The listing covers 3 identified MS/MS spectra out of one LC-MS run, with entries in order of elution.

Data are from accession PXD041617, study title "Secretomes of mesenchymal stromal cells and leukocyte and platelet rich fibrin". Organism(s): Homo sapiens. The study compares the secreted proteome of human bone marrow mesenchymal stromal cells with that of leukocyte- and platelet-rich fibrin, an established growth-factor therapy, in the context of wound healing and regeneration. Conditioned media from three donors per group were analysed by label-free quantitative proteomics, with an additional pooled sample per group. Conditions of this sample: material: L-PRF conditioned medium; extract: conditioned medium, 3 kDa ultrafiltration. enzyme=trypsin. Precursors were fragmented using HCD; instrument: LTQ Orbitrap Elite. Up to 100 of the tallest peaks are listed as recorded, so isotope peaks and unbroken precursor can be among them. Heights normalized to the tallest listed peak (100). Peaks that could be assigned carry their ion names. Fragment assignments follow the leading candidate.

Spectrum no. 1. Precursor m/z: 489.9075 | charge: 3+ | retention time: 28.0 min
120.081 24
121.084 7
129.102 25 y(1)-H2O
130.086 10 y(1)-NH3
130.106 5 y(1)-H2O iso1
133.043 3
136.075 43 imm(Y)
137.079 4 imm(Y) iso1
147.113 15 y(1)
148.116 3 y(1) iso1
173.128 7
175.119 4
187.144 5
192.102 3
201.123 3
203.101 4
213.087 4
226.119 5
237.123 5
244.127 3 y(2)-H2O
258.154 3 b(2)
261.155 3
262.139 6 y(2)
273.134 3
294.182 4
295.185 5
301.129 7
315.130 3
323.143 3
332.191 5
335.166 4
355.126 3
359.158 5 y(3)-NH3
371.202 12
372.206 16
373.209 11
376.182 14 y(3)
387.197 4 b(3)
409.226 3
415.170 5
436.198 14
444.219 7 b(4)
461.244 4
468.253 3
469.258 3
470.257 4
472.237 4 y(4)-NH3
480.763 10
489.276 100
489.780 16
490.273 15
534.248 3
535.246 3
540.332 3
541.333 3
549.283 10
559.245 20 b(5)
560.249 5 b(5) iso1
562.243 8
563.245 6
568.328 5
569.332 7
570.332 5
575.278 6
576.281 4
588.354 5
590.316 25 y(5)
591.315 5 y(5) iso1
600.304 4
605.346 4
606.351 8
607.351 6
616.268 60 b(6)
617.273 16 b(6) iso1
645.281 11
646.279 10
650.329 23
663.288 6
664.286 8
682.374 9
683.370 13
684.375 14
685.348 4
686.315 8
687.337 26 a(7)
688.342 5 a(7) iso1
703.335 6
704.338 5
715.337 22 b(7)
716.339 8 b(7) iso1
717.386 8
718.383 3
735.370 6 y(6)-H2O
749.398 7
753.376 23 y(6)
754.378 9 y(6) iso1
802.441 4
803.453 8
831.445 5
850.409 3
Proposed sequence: RTEGDGVYTLNDK
ID confidence: 99%
Chemical formula: C61H98N18O24; Backbone bonds with an ion: 10 of 12; Termini: one end was not made by the enzyme

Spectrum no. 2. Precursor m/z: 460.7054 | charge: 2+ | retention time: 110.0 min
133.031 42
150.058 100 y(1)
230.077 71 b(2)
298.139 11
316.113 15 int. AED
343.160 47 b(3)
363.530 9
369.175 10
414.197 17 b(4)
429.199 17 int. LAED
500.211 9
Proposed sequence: DNLAEDIM
ID confidence: 98%
Chemical formula: C37H61N9O16S; Backbone bonds with an ion: 4 of 7; Source protein: Vimentin (VIM, P08670); Termini: one end was not made by the enzyme

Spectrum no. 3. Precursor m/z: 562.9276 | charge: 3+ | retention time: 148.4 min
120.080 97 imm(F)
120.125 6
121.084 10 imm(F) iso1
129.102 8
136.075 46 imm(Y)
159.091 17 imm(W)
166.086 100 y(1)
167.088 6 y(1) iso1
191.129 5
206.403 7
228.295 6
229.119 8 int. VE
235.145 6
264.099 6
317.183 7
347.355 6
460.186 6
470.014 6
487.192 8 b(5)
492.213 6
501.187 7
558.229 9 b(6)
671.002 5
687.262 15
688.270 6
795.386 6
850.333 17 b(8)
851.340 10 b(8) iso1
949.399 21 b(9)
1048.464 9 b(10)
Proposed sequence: WGDAGAEYVVESTGVF
ID confidence: 90%
Chemical formula: C77H107N17O26; Backbone bonds with an ion: 6 of 15; Source protein: Glyceraldehyde-3-phosphate dehydrogenase (GAPDH, P04406); Termini: one end was not made by the enzyme